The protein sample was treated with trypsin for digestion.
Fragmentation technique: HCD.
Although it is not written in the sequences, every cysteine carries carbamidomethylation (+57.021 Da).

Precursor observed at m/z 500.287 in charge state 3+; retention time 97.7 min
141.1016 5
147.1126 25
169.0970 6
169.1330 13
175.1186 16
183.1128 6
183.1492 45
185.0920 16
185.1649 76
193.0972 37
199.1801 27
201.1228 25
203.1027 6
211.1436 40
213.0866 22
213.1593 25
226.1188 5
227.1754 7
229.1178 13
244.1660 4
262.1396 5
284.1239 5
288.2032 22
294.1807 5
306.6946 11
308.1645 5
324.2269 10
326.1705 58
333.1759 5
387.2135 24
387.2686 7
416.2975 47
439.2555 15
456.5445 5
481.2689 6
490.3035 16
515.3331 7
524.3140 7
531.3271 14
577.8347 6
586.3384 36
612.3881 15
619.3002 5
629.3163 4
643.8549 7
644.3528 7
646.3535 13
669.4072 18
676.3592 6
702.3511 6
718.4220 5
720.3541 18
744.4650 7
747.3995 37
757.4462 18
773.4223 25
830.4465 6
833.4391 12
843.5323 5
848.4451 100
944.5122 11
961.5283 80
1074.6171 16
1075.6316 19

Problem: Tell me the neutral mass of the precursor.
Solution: Evaluating 3 × (m/z − 1.00728) gives 1497.839 Da.

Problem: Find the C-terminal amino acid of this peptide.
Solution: The residue is lysine (K).

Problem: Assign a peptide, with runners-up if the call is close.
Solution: VLDPLLTTDDLRK 99%

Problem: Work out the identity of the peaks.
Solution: 848.4451 y7; 961.5283 y8; 185.1649 a2; 326.1705 int(LDP); 416.2975 y3; 183.1492 int(PL-28); 211.1436 int(PL); 747.3995 y6; 586.3384 y10^2; 199.1801 int(LL-28); 213.1593 b2; 147.1126 y1; 201.1228 int(LD-28); 213.0866 int(DP); 185.0920 int(DP-28); 1074.6171 y9; 439.2555 int(LDPL); 531.3271 y4; 229.1178 int(LD); 646.3535 y5; 944.5122 y8-17; 324.2269 int(PLL); 644.3528 y11^2 isotope; 643.8549 y11^2; 227.1754 int(LL); 481.2689 y8^2; 203.1027 int(TT); 830.4465 y7-18

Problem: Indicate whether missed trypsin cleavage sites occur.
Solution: The peptide has 1, after R12.

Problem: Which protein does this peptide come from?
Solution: Chemotaxis protein (B9G79_17675, A0A1Z3NCR3, Bdellovibrio bacteriovorus), residues 99 to 111.